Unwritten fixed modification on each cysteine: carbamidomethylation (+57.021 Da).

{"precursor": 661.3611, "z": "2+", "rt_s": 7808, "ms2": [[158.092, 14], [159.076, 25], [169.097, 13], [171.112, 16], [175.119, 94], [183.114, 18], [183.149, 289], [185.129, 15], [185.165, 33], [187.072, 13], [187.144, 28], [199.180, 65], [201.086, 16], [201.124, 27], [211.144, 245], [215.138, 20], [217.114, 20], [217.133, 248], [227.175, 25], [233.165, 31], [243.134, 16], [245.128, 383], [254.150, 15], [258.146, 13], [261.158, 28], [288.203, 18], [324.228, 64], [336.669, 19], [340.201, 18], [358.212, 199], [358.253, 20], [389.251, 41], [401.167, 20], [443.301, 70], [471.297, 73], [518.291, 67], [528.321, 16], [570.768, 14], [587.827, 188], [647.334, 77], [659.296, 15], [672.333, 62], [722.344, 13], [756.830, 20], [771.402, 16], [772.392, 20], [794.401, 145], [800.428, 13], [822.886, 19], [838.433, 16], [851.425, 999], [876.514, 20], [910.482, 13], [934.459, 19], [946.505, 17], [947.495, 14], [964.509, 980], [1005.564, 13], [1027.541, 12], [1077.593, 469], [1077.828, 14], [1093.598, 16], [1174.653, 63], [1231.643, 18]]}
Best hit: FPIIGFEETIR (prob. 99%)
Mods: none
Molecular formula: C63H96N14O17
Calculated mass: 1320.7078 Da
Bond coverage: 10 of 10
From protein: Processing protease (mpp, O67308)
Species: Aquifex aeolicus
Matched peaks: 158.092 y1-NH3 | 171.112 IG internal | 175.119 y1 | 183.149 PI-CO internal | 187.144 TI-CO internal | 199.180 II-CO internal | 211.144 PI internal | 215.138 TI internal | 217.133 a2 | 227.175 II internal | 245.128 b2 | 288.203 y2 | 324.228 PII internal | 340.201 b3-H2O | 358.212 b3 | 389.251 y3 | 443.301 a4 | 471.297 b4 | 518.291 y4 | 528.321 b5 | 587.827 y10^2 | 647.334 y5 | 794.401 y6 | 851.425 y7 | 946.505 y8-H2O | 964.509 y8 | 1077.593 y9 | 1174.653 y10

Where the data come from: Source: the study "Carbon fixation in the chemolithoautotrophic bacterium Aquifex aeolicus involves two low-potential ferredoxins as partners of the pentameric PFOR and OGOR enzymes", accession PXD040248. Biological source: Aquifex aeolicus. Sample conditions: strain: VF5; material: cells; medium: SME mineral medium with H2/CO2 and thiosulfate; time: late exponential phase; extract: soluble fraction. enzyme=trypsin. Spectra were acquired by HCD fragmentation; the instrument was Q Exactive.